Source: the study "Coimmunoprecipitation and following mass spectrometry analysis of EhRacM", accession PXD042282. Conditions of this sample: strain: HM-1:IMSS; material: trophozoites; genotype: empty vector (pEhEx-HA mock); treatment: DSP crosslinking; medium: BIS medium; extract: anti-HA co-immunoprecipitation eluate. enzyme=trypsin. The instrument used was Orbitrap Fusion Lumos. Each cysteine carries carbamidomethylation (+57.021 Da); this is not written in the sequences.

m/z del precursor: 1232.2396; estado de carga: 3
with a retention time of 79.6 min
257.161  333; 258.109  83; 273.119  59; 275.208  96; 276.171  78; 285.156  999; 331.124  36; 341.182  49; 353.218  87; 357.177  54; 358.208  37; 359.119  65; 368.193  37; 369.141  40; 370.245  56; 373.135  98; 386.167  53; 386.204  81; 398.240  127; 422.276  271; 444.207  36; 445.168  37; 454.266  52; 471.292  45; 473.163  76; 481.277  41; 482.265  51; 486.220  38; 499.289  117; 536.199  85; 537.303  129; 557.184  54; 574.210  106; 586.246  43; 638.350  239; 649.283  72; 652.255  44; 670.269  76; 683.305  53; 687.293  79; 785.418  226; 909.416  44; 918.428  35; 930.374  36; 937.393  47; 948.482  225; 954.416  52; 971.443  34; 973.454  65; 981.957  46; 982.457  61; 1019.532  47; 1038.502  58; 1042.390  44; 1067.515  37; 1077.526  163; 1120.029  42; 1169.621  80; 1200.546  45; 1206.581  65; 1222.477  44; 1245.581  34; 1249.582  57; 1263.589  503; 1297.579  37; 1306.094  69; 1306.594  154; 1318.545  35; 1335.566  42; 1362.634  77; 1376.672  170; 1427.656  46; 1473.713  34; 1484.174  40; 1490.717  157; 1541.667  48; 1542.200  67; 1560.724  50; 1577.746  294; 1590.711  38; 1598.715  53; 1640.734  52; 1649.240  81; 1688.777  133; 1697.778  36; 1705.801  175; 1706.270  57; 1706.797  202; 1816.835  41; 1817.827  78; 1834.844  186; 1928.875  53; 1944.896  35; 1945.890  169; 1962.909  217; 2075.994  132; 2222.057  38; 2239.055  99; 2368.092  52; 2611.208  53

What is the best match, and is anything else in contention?
1. GNILTNDNEINEEYIQEQSNLGEEYFTDFKK (confidence 0.99)

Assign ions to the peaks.
257.161 is a3 | 258.109 is QE internal | 275.208 is y2 | 276.171 is FK internal | 285.156 is b3 | 331.124 is TND internal | 357.177 is NEI internal | 359.119 is DNE internal | 370.245 is a4 | 373.135 is NEE internal | 386.167 is QEQ internal | 398.240 is b4 | 422.276 is y3 | 444.207 is LTND internal | 445.168 is TNDN internal | 471.292 is a5 | 473.163 is NDNE internal | 481.277 is b5-H2O | 482.265 is b5-NH3 | 486.220 is EINE internal | 499.289 is b5 | 536.199 is NEEY internal | 537.303 is y4 | 638.350 is y5 | 785.418 is y6 | 909.416 is y15-NH3²⁺ | 948.482 is y7 | 954.416 is b9-NH3 | 971.443 is b9 | 981.957 is y16²⁺ | 982.457 is y16²⁺ 13C | 1038.502 is y17²⁺ | 1077.526 is y8 | 1120.029 is y18²⁺ | 1245.581 is y10-H2O | 1263.589 is y10 | 1297.579 is y21-NH3²⁺ | 1306.094 is y21²⁺ | 1306.594 is y21²⁺ 13C | 1362.634 is y22²⁺ | 1376.672 is y11 | 1484.174 is y24²⁺ | 1490.717 is y12 | 1560.724 is y13-NH3 | 1577.746 is y13 | 1598.715 is y26²⁺ | 1640.734 is y27-NH3²⁺ | 1649.240 is y27²⁺ | 1688.777 is y14-NH3 | 1705.801 is y14 | 1706.797 is y14 13C | 1816.835 is y15-H2O | 1817.827 is y15-NH3 | 1834.844 is y15 | 1944.896 is y16-H2O | 1945.890 is y16-NH3 | 1962.909 is y16 | 2075.994 is y17 | 2239.055 is y18 | 2368.092 is y19

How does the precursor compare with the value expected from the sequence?
Calculated m/z: 1232.2392; error: +0.3 ppm.

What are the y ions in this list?
y2, y3, y4, y5, y6, y7, y8, y10, y11, y12, y13, y14, y15, y16, y17, y18, y19, y21, y22, y24, y26 and y27.